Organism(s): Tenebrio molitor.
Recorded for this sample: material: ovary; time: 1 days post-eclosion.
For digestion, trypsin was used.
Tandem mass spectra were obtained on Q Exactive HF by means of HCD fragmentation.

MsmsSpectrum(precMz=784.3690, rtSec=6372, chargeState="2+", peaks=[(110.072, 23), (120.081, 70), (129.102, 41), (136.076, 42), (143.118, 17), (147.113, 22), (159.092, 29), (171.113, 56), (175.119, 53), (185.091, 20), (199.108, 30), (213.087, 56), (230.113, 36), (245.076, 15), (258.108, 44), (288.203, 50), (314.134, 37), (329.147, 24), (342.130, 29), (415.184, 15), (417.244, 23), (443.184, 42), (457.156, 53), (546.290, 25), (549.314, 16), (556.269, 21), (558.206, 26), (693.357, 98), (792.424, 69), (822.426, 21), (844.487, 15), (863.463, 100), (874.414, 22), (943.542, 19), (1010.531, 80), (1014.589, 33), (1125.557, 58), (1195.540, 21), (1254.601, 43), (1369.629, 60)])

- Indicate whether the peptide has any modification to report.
  None.

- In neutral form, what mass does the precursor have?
  The neutral mass is 1566.723 Da, from (m/z − 1.00728) × 2.

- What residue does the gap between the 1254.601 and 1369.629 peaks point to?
  Measured gap 115.028 versus residue mass 115.027: a match to aspartate (D).

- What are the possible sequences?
  TPDEDFAVFEEIR
Probability correct: 0.99
Close rivals: none

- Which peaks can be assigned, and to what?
  175.119  y1
288.203  y2
417.244  y3
546.290  y4
693.357  y5
792.424  y6
863.463  y7
1010.531  y8
1125.557  y9
1254.601  y10
1369.629  y11
199.108  b2
314.134  b3
558.206  b5
171.113  a2
185.091  PD-28 internal
213.087  PD internal
245.076  DE internal
342.130  PDE internal
457.156  PDED internal
120.081  immonium F

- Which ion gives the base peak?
  Peak m/z 863.463 -> y7: the last 7 residues (AVFEEIR), charge 1+.

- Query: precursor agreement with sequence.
  The calculated value is m/z 784.3674, and the resulting error is +2.1 ppm.

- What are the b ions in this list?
  b2, b3 and b5.

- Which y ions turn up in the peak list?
  y1, y2, y3, y4, y5, y6, y7, y8, y9, y10 and y11.